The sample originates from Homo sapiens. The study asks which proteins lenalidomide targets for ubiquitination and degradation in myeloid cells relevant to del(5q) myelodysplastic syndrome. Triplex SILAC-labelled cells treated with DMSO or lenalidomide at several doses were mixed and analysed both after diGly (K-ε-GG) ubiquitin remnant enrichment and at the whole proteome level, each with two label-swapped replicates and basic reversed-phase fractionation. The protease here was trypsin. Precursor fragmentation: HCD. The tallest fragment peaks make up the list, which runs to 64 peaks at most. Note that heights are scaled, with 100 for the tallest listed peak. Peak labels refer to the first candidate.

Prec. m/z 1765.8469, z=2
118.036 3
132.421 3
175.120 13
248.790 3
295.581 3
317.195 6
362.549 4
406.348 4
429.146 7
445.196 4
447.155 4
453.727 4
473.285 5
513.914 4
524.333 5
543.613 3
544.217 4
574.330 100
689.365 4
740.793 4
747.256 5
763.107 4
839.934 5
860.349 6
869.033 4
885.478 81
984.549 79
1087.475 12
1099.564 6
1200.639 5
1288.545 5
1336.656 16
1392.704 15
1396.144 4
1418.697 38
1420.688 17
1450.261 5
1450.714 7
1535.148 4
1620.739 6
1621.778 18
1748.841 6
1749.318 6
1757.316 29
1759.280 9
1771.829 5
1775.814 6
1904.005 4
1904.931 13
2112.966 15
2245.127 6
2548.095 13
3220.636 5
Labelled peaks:
175.12	y1+ +R
317.20	y3+ +AA
473.29	y5+ +GV
574.33	y6+ +T
689.37	y7+ +D
885.48	y9+ +PV
984.55	y10+ +V
1099.56	y11+ +D
1200.64	y12+ +T
1418.70	y14+ +SM
1620.74	y16+ +SD
1392.70	y27++
1621.78	y32++
447.16	b4+
747.26	b7+ +GQD
860.35	b8+ +I
1087.48	b10+ +NL
1288.55	b12+ +NS
2112.97	b20+
429.15	b4-H2O+
1757.32	precursor-NH3++
Top candidate: [Acetyl]-MDSAGQDINLNSPNKGLLSDSMTDVPVDTGVAAR (confident, 99%)
Mods: acetylation on the N-terminus
Elemental formula: C145H240N42O56S2
Calculated mass: 3529.6665 Da
Mass error: +3.6 ppm
Bonds covered: 17 of 33